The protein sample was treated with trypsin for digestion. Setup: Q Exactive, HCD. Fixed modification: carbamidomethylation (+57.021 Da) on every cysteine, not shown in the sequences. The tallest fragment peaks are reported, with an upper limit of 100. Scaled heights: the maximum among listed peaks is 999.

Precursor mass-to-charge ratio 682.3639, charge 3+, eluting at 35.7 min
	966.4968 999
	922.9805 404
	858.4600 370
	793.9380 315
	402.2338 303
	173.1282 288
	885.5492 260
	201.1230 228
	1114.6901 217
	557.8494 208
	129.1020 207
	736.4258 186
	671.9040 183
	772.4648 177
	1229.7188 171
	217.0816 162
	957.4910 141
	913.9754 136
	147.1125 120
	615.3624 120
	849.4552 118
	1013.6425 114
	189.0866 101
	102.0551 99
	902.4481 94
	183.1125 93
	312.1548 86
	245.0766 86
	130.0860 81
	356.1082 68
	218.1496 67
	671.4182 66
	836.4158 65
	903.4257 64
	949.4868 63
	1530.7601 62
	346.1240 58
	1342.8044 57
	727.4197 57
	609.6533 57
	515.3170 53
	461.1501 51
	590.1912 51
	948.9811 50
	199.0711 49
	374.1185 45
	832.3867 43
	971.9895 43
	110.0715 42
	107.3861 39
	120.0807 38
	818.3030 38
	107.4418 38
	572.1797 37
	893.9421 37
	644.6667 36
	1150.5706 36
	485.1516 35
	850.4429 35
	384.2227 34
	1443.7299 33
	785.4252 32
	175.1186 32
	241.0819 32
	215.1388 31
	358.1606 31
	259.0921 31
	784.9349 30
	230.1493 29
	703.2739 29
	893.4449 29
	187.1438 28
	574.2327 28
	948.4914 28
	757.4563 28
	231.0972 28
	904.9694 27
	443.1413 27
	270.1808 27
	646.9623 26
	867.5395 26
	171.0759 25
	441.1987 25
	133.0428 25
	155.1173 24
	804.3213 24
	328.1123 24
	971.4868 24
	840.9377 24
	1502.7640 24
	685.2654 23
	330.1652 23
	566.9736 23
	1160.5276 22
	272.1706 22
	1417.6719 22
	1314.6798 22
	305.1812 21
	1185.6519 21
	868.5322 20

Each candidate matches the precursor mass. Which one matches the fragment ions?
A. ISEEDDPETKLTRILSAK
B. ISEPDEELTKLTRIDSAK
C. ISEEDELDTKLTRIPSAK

Select C (ISEEDELDTKLTRIPSAK). Matched b and y ions by option: 11 for A, 8 for B and 26 for C.

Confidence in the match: near certain, 99%
Fragment annotation: 102.0551 E immonium, 129.1020 y1-H2O, 130.0860 y1-NH3, 147.1125 y1, 173.1282 a2, 183.1125 b2-H2O, 187.1438 LT-CO internal, 189.0866 SE-CO internal, 199.0711 SE-H2O internal, 201.1230 b2, 215.1388 LT internal, 217.0816 SE internal, 218.1496 y2, 230.1493 TK internal, 231.0972 EE-CO internal, 241.0819 EE-H2O internal, 245.0766 ED internal, 259.0921 EE internal, 305.1812 y3, 312.1548 b3-H2O, 328.1123 SEE-H2O internal, 330.1652 b3, 346.1240 SEE internal, 356.1082 EED-H2O internal, 358.1606 DEL internal, 374.1185 EED internal, 384.2227 y4-H2O, 402.2338 y4, 441.1987 b4-H2O, 461.1501 SEED internal, 515.3170 y5, 557.8494 y10(2+), 574.2327 b5, 615.3624 y11(2+), 644.6667 y17(3+), 671.4182 y6, 671.9040 y12(2+), 685.2654 b6-H2O, 703.2739 b6, 727.4197 y13-H2O(2+), 736.4258 y13(2+), 772.4648 y7, 784.9349 y14-H2O(2+), 785.4252 y14-NH3(2+), 793.9380 y14(2+), 849.4552 y15-H2O(2+), 858.4600 y15(2+), 867.5395 y8-H2O, 885.5492 y8, 913.9754 y16-H2O(2+), 922.9805 y16(2+), 957.4910 y17-H2O(2+), 966.4968 y17(2+), 1013.6425 y9, 1114.6901 y10, 1160.5276 b10, 1229.7188 y11, 1342.8044 y12, 1502.7640 a13, 1530.7601 b13